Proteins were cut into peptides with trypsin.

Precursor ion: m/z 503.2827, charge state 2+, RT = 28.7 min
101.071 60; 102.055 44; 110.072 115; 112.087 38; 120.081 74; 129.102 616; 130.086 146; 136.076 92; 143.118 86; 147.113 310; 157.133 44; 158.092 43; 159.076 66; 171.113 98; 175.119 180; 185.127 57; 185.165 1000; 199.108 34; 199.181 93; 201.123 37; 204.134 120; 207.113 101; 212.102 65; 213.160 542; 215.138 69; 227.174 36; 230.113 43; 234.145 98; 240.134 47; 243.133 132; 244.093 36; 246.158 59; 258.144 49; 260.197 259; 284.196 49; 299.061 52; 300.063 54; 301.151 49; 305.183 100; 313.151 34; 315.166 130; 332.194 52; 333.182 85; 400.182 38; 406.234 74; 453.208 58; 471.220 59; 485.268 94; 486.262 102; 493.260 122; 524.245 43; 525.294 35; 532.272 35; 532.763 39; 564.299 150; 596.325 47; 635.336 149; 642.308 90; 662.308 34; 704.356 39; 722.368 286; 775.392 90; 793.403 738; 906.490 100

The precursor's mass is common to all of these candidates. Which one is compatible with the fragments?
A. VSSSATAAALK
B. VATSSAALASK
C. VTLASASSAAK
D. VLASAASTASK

The answer is D.

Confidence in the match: 0.99
What each peak is:
y1-H2O: 129.102
y1-NH3: 130.086
y1: 147.113
internal LA-CO: 157.133
internal AS: 159.076
internal LA: 185.127
a2: 185.165
internal ASA-H2O: 212.102
b2: 213.160
internal ASA: 230.113
y2: 234.145
b3: 284.196
internal ASAA: 301.151
y3: 305.183
y4: 406.234
y5: 493.260
y6: 564.299
y7: 635.336
y8-H2O: 704.356
y8: 722.368
y9-H2O: 775.392
y9: 793.403
y10: 906.490